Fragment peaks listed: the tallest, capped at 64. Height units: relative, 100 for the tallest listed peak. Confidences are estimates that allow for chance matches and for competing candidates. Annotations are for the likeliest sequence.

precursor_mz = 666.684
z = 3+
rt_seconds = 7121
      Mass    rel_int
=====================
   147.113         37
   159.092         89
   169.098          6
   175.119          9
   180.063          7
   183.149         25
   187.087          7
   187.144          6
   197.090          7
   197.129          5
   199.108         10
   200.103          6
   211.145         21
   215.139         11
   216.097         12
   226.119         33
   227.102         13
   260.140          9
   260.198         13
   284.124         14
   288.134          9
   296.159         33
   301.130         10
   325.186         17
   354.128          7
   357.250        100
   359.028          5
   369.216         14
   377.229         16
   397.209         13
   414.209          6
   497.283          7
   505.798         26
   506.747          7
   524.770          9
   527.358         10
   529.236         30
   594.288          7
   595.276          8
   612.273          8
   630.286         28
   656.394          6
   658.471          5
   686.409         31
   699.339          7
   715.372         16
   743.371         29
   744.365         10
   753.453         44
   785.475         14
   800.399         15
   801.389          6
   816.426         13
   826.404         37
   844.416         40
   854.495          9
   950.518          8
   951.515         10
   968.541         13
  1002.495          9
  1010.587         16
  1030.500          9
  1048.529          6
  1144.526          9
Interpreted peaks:
147.11	y1+ +K
260.20	y2+ +I
357.25	y3+ +P
527.36	y5+ +GI
656.39	y6+ +E
753.45	y7+ +P
377.23	y7++
854.50	y8+ +T
968.54	y9+ +N
414.21	b4+
529.24	b5+ +D
630.29	b6+ +T
743.37	b7+ +L
844.42	b8+ +T
1030.50	b9+ +W
1144.53	b10+ +N
950.52	y9-H2O+
951.52	y9-NH3+
612.27	b6-H2O+
826.40	b8-H2O+
506.75	b9-H2O++
715.37	a7+
816.43	a8+
1002.50	a9+
183.15	internal IP-CO
187.14	internal TL-CO
197.13	internal TL-H2O
199.11	internal TP
211.15	internal IP
215.14	internal TL
216.10	internal NT
227.10	internal PE
260.14	internal TW-CO
284.12	internal PEG
288.13	internal TW
301.13	internal WN
397.21	internal PEGI
159.09	imm W
Best candidate: GREADTLTWNTPEGIPIK
Match probability: 99%
Modified residues: none
Molecular formula: C88H140N24O29
Calculated monoisotopic mass: 1997.0218 Da
Explained intensity: 70%
Cleavages seen: 13 of 17
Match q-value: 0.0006
From protein: Probable methylmalonyl-CoA mutase, mitochondrial (mmcm-1, Q23381)
Residues: 42-59
Protein's organism: Caenorhabditis elegans
Neutral mass: 1997.030 Da
Residues whose order the peaks leave open: G1-A4, G14-I15

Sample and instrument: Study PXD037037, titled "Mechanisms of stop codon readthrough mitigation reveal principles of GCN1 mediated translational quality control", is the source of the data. Species in the dataset: Caenorhabditis elegans and Homo sapiens. The digesting enzyme was trypsin. The measurements used Q Exactive HF as the mass spectrometer and HCD for fragmentation.